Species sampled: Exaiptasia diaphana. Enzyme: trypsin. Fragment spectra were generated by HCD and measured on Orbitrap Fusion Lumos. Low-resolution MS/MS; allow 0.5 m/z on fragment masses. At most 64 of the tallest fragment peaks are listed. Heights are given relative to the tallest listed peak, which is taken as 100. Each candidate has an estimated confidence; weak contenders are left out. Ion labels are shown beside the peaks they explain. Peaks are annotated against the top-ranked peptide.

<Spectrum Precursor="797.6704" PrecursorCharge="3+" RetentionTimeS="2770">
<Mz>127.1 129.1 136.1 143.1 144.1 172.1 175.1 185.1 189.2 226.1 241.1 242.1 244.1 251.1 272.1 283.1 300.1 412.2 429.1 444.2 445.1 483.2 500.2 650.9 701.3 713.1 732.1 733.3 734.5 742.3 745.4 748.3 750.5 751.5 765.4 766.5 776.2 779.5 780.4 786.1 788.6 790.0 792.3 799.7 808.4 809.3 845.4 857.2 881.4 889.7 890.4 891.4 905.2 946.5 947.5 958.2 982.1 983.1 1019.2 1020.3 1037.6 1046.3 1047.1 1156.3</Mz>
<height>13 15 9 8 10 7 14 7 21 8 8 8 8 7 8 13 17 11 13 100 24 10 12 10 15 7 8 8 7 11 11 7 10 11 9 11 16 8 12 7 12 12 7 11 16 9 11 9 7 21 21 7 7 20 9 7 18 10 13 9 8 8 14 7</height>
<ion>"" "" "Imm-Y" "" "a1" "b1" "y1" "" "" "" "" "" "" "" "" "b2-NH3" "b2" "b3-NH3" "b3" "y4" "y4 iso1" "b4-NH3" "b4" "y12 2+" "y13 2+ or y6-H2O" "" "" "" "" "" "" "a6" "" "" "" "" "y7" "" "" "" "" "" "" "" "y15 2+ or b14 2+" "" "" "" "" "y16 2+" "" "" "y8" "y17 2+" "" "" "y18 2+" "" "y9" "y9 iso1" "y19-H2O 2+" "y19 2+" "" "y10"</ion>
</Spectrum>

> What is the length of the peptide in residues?
Length: 21 residues.

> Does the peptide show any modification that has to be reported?
Yes, the peptide is modified: carbamidomethylation on the N-terminus and carbamidomethylation on C16.

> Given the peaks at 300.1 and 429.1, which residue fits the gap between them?
The interval measures 129.0 and matches glutamate (E), residue mass 129.0.

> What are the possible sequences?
{"[Carbamidomethyl]-NQEALYDVTSGHNEGC[Carbamidomethyl]DPGDR": "high"}

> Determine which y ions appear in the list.
y1, y4, y7, y8, y9, y10, y12, y16, y17, y18 and y19.